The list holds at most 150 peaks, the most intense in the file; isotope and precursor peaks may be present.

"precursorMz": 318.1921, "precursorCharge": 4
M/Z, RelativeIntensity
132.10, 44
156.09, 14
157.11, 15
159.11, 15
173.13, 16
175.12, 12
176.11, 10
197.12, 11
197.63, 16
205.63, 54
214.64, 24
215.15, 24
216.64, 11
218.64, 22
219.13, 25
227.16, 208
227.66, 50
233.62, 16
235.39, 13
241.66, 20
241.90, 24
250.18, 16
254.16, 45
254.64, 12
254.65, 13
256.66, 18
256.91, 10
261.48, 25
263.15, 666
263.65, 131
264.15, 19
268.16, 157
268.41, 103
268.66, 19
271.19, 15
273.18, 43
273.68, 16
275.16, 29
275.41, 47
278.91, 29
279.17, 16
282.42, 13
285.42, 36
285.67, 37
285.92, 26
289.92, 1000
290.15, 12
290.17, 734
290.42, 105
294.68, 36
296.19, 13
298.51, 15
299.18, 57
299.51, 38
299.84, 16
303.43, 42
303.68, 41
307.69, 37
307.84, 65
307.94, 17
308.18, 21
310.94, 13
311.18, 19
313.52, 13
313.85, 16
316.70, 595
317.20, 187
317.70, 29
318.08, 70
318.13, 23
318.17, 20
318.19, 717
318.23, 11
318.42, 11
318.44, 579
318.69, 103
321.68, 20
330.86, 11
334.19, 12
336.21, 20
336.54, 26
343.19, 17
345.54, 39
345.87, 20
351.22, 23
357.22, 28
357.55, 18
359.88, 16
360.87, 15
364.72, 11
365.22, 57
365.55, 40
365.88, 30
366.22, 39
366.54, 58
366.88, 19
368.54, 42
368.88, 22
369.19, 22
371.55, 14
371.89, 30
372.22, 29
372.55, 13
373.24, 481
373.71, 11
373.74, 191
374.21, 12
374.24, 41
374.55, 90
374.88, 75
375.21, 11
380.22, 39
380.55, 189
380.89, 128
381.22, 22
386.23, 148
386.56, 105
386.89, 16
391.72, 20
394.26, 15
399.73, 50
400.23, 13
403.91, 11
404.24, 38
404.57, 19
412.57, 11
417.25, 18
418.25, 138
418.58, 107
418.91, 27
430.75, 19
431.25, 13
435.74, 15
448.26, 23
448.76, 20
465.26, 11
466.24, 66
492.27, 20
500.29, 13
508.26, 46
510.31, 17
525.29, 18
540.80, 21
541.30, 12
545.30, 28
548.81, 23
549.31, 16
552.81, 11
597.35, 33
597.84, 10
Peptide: RPRDTRRISL, 0.99
Bonds covered: 8 of 9
Observed mass: 1268.739 Da
Residues whose order the peaks leave open: T5-R6
Peak labels:
132.10: y1
219.13: y2
373.24: y6^2
430.75: y7^2
371.89: y9^3
279.17: y9^4
254.16: b2
205.63: b3^2
525.29: b4
263.15: b4^2
261.48: b6^3
313.52: b7^3
380.22: b9^3
364.72: y6-NH3^2
500.29: y8-NH3^2
548.81: y9-NH3^2
197.12: b3-NH3^2
508.26: b4-NH3
254.64: b4-NH3^2
318.19: precursor^4
369.19: internal-PRD
263.65: b4^2 isotope
264.15: b4^2 2nd isotope
318.44: precursor^4 isotope
318.69: precursor^4 2nd isotope
372.22: y9^3 isotope
372.55: y9^3 2nd isotope
373.74: y6^2 isotope
374.24: y6^2 2nd isotope
549.31: y9-NH3^2 isotope

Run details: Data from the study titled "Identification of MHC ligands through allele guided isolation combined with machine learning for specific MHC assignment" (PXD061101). Organism(s): Homo sapiens. No digest: the peptides were measured without adding a protease. Measured on Q Exactive (HCD).